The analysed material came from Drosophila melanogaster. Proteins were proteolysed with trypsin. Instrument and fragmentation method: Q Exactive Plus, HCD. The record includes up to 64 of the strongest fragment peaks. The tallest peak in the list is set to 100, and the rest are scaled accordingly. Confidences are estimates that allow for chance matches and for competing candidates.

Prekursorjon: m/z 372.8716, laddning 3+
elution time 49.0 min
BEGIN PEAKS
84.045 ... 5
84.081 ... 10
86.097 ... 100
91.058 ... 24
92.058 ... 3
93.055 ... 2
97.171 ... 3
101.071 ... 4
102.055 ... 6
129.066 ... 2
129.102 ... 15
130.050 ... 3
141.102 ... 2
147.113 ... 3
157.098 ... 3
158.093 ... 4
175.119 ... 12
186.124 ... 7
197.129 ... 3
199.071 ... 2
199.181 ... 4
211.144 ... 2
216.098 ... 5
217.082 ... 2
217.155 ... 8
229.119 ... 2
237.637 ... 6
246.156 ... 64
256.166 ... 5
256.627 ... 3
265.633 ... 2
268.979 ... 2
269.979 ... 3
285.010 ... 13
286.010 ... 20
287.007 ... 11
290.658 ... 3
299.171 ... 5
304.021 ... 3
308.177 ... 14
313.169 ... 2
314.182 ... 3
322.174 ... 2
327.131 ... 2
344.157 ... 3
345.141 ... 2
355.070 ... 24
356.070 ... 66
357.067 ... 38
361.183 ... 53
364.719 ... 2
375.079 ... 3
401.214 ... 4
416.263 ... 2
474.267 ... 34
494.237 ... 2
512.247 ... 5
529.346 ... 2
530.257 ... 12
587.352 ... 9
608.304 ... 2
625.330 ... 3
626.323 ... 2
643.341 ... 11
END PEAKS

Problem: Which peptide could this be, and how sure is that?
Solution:
1) GKQSELLDAR [99%]

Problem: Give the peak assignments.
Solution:
  84.045 E-H2O immonium
  84.081 K-NH3 immonium
  86.097 L/I immonium
  101.071 Q immonium
  102.055 E immonium
  158.093 y1-NH3
  175.119 y1
  186.124 b2
  199.071 internal-SE-H2O
  216.098 internal-QS
  217.082 internal-SE
  229.119 internal-LD
  237.637 y4²⁺
  246.156 y2
  256.627 b5-H2O²⁺
  265.633 b5²⁺
  313.169 b6-H2O²⁺
  314.182 b3
  322.174 b6²⁺
  327.131 internal-QSE-H2O
  344.157 y3-NH3
  345.141 internal-QSE
  361.183 y3
  401.214 b4
  474.267 y4
  512.247 b5-H2O
  530.257 b5
  587.352 y5
  625.330 b6-H2O
  643.341 b6

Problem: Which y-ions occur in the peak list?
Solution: y1, y2, y3, y4 and y5.